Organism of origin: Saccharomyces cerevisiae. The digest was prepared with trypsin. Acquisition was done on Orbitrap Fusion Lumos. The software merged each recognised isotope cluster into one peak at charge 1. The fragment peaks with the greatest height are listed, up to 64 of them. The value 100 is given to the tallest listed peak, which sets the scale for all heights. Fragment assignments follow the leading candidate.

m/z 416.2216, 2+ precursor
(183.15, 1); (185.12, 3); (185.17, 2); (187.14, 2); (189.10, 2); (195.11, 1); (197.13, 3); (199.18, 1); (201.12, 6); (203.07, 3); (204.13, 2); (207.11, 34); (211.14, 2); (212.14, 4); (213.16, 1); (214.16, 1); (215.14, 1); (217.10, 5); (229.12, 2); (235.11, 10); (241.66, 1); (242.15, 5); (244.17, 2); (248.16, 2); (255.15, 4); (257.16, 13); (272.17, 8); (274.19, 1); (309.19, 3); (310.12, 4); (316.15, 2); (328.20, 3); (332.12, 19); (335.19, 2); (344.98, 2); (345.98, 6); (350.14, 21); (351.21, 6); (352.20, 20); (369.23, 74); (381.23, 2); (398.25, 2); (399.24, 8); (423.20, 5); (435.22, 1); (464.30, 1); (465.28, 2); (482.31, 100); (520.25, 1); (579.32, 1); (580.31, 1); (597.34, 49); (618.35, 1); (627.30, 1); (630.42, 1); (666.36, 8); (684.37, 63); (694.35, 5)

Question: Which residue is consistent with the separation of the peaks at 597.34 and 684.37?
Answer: The residue mass of serine (S) is 87.03, which matches the gap of 87.03.

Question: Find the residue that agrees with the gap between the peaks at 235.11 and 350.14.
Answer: Observed 115.03, residue mass 115.03, matched to aspartate (D).

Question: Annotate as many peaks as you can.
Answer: {"internal-LP-CO": 183.15, "internal-PP": 195.11, "internal-DL-CO": 201.12, "internal-SD": 203.07, "a2": 207.11, "internal-LP": 211.14, "b2-H2O": 217.10, "internal-DL": 229.12, "b2": 235.11, "y4++": 241.66, "y2-NH3": 255.15, "y2": 272.17, "internal-SDL": 316.15, "b3-H2O": 332.12, "b3": 350.14, "y3-H2O": 351.21, "y3-NH3": 352.20, "y3": 369.23, "y4-H2O": 464.30, "y4-NH3": 465.28, "y4": 482.31, "y5-H2O": 579.32, "y5-NH3": 580.31, "y5": 597.34, "y6-H2O": 666.36, "y6": 684.37}

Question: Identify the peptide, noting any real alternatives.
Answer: FSDLPPR
Confidence: almost certain, 99%
Alternative assignments: nothing close

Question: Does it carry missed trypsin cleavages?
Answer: There are none.

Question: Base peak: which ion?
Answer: That peak, m/z 482.31, is y4: the last 4 residues (LPPR), charge 1+.